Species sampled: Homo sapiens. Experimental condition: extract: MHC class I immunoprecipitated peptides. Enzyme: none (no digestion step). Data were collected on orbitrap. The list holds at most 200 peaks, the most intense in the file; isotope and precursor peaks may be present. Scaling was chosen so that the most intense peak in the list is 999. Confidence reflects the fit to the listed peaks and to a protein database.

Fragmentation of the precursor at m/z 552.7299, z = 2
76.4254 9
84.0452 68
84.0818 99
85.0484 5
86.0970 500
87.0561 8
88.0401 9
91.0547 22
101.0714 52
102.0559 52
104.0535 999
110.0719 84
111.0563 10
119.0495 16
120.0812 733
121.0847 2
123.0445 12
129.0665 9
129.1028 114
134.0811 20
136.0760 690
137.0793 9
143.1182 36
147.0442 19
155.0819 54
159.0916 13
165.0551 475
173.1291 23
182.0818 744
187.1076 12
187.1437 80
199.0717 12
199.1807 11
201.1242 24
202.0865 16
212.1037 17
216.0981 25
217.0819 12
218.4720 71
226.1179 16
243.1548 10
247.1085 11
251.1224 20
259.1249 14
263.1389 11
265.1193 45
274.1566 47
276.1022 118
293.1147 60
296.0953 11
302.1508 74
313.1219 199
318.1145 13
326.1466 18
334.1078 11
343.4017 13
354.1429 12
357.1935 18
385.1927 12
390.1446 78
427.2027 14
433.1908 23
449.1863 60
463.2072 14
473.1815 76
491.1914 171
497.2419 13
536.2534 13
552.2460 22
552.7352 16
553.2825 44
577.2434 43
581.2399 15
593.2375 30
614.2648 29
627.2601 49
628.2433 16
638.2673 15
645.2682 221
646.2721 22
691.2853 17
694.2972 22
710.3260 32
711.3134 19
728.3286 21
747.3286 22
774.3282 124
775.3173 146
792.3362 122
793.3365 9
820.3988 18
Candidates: {"M(+15.99)QNTPGFMY": "near certain"}
Modified residues: oxidation on M1 | Molecular formula: C48H69N11O15S2 | Monoisotopic mass: 1103.4416 Da | Error: +3.3 ppm | Bonds covered: 6 of 8 | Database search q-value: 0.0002 | Organism: Homo sapiens | Measured neutral mass: 1103.445 Da
Matched peaks: {"84.0452": "imm(Q-NH3)", "85.0484": "imm(Q-NH3) 13C", "87.0561": "imm(N)", "101.0714": "imm(Q)", "104.0535": "imm(M)", "120.0812": "imm(F)", "121.0847": "imm(F) 13C", "136.0760": "imm(Y)", "137.0793": "imm(Y) 13C", "155.0819": "PG internal", "182.0818": "y1", "212.1037": "b2-CH4SO", "216.0981": "NT internal", "276.1022": "b2", "302.1508": "PGF internal", "313.1219": "y2", "326.1466": "b3-CH4SO", "390.1446": "b3", "433.1908": "PGFM internal", "473.1815": "b4-H2O", "491.1914": "b4", "614.2648": "y5", "627.2601": "b6-H2O", "628.2433": "b6-NH3", "645.2682": "b6", "646.2721": "b6 13C", "774.3282": "b7-H2O", "792.3362": "b7", "793.3365": "b7 13C"}